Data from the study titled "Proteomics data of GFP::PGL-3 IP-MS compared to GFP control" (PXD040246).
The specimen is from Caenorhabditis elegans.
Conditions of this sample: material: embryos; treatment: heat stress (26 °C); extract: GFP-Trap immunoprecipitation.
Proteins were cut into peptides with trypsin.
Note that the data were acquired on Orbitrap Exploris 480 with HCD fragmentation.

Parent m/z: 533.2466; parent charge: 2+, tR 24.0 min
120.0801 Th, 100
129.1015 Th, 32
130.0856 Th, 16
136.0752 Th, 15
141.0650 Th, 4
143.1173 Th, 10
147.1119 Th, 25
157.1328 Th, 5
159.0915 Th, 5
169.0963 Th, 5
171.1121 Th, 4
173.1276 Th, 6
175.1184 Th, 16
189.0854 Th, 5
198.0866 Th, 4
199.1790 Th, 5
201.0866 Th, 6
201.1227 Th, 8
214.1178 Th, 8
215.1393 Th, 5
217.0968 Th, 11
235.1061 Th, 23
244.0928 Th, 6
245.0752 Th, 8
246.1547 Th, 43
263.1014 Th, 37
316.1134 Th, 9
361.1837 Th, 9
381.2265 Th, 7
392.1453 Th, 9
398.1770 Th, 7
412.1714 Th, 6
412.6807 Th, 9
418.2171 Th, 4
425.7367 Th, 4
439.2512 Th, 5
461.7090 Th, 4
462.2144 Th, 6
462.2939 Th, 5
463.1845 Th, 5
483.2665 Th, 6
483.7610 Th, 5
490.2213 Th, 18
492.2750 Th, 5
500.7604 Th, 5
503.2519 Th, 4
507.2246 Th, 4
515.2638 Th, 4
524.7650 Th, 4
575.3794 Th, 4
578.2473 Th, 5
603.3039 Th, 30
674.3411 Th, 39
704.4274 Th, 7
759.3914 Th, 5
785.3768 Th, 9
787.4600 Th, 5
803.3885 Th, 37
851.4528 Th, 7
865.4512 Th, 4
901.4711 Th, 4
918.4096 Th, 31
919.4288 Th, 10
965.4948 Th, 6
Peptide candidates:
- FDEALEDAR	firm
Modified residues: none
Monoisotopic mass: 1064.4775 Da
Error: +1.1 ppm
Backbone bonds with an ion: 8 of 8
Protein match: GPN-loop GTPase 1 (gop-2, P46577)
Residues: 220-228
Order taken from the database: none
Interpreted peaks: {"imm. F": 120.0801, "y1": 175.1184, "int. EA": 201.0866, "a2": 235.1061, "int. DE": 245.0752, "y2": 246.1547, "b2": 263.1014, "int. DEA": 316.1134, "y3": 361.1837, "b3": 392.1453, "b4": 463.1845, "y4": 490.2213, "y5": 603.3039, "y6": 674.3411, "y7-H2O": 785.3768, "y7": 803.3885, "y8": 918.4096}